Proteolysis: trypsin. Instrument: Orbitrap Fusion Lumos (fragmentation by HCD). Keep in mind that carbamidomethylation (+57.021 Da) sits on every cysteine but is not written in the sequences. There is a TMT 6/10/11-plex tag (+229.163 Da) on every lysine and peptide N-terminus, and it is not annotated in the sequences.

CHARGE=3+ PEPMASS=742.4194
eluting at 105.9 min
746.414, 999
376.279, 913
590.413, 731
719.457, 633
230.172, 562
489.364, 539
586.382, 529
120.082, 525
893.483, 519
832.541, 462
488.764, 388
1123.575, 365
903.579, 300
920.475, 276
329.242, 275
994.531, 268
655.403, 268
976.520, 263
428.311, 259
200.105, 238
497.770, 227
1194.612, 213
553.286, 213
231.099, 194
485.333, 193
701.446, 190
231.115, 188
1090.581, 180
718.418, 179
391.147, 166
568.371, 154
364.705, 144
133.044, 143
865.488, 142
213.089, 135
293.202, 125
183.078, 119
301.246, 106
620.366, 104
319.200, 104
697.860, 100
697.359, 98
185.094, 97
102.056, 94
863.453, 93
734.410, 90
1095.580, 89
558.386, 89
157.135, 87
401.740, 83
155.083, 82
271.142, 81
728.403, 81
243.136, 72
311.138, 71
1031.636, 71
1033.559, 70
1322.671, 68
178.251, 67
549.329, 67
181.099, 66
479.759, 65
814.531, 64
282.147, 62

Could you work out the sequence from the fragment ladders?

Precursor at m/z 742.4194 and 3+, hence neutral mass 2224.236 Da.

Series: y; read from: C-terminus; start: water plus a proton (19.018):
y1 376.279: +357.261 = K(+229.16)
y2 489.364: +113.085 = L/I
y3 590.413: +101.049 = T
y4 719.457: +129.044 = E
y5 832.541: +113.084 = L/I
y6 903.579: +71.038 = A
y7 1031.636: +128.057 = Q
From the final y ion to the whole peptide (MH+): 1193.61 = a stretch of undetermined residues

b series, read from the N-terminus, beginning at a proton (1.007):
b1 329.242: +328.235 = V with the terminal +229.16
b2 428.311: +99.069 = V
b3 485.333: +57.022 = G
b4 586.382: +101.049 = T
b5 746.414: +160.032 = C(+57.02)
b6 893.483: +147.069 = F
b7 994.531: +101.048 = T
b8 1123.575: +129.044 = E
b9 1194.612: +71.037 = A
b10 1322.671: +128.059 = Q

The matching sequence is VVGTCFTEAQALETLK, which has a calculated mass of 2224.218 Da. Note that the steps do not separate L from I.

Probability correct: 0.99
Annotated peaks: 102.06 (imm E), 120.08 (imm F), 133.04 (imm C(cam)), 200.11 (int. AQ), 213.09 (int. TE-H2O), 230.17 (whole tag), 231.10 (int. TE), 243.14 (int. LE), 271.14 (int. AQA), 301.25 (a1), 329.24 (b1), 376.28 (y1), 428.31 (b2), 485.33 (b3), 489.36 (y2), 558.39 (a4), 568.37 (b4-H2O), 586.38 (b4), 590.41 (y3), 701.45 (y4-H2O), 718.42 (a5), 719.46 (y4), 728.40 (b5-H2O), 746.41 (b5), 814.53 (y5-H2O), 832.54 (y5), 865.49 (a6), 893.48 (b6), 903.58 (y6), 976.52 (b7-H2O), 994.53 (b7), 1031.64 (y7), 1095.58 (a8), 1123.58 (b8), 1194.61 (b9), 1322.67 (b10)